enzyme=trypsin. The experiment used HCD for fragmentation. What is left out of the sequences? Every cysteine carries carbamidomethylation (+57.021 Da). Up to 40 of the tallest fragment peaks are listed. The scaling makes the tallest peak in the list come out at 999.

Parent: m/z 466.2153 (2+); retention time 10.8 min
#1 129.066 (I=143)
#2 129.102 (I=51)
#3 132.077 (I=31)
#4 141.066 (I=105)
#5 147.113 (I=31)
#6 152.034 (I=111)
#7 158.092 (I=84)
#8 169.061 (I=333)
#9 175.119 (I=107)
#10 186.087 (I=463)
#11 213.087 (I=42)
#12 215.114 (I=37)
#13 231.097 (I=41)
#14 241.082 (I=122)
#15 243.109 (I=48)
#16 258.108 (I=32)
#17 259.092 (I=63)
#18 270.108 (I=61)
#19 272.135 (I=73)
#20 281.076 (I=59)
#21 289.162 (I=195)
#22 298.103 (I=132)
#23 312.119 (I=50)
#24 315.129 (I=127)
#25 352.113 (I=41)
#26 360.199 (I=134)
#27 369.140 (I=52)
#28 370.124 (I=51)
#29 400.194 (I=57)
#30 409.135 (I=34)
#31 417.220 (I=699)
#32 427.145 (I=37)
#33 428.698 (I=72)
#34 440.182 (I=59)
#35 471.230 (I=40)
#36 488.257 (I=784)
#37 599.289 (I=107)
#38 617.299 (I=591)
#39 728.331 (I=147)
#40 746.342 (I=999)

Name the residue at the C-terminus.
Arginine, R.

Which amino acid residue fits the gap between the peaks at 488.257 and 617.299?
gap=129.042; residue=glutamate (E); residue mass=129.043

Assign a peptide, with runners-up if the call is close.
GQEEAGAGGR (high)

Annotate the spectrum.
175.119 is y1, 289.162 is y3, 360.199 is y4, 417.220 is y5, 488.257 is y6, 617.299 is y7, 746.342 is y8, 186.087 is b2, 315.129 is b3, 215.114 is y2-17, 272.135 is y3-17, 400.194 is y5-17, 471.230 is y6-17, 599.289 is y7-18, 728.331 is y8-18, 428.698 is y9-18^2, 169.061 is b2-17, 298.103 is b3-17, 427.145 is b4-17, 158.092 is a2, 129.066 is internal-AG, 231.097 is internal-EE-28, 241.082 is internal-EE-18, 243.109 is internal-GAGG, 258.108 is internal-QE, 259.092 is internal-EE

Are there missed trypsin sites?
The peptide contains none.